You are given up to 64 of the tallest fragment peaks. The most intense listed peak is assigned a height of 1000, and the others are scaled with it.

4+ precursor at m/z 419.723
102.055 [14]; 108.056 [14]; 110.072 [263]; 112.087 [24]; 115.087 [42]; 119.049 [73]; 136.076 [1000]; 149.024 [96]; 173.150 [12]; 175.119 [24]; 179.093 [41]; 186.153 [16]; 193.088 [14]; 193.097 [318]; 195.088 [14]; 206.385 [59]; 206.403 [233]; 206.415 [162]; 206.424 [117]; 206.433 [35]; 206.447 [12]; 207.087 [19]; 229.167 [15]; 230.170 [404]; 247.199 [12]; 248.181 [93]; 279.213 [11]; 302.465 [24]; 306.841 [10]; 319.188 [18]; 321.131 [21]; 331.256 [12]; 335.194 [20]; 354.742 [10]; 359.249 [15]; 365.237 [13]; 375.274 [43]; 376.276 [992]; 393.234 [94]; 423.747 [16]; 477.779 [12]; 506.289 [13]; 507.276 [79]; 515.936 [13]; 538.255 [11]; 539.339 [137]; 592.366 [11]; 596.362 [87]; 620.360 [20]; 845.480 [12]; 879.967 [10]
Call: [+229.1629]-YNIRS[+79.9663]HGYK[+229.1629] (confident, 99%)
Modified residues: a TMT 6/10/11-plex tag on the N-terminus, phosphorylation on S5 and a TMT 6/10/11-plex tag on K9; Elemental formula: C67[13C]8H117N18[15N]2O21P; Monoisotopic mass: 1674.8649 Da; Explained intensity: 65%; Bonds covered: 6 of 8; Protein match: Protein FAM83B (FAM83B, Q5T0W9); Species: Homo sapiens; Neutral mass: 1674.863 Da
Peak annotations:
110.072: immonium H
112.087: immonium R-NH3
136.076: immonium Y
195.088: internal HG
230.170: cleaved tag
359.249: y1-NH3
365.237: a1
376.276: y1
393.234: b1
507.276: b2
539.339: y2
592.366: a3
596.362: y3
620.360: b3
845.480: b5-H3PO4

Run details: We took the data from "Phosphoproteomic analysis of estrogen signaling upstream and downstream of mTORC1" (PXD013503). Sample organism: Homo sapiens. Sample details: strain: MCF-7; material: cells; mixed conditions: estrogen; estrogen plus rapamycin. What were the spectra measured on? Q Exactive.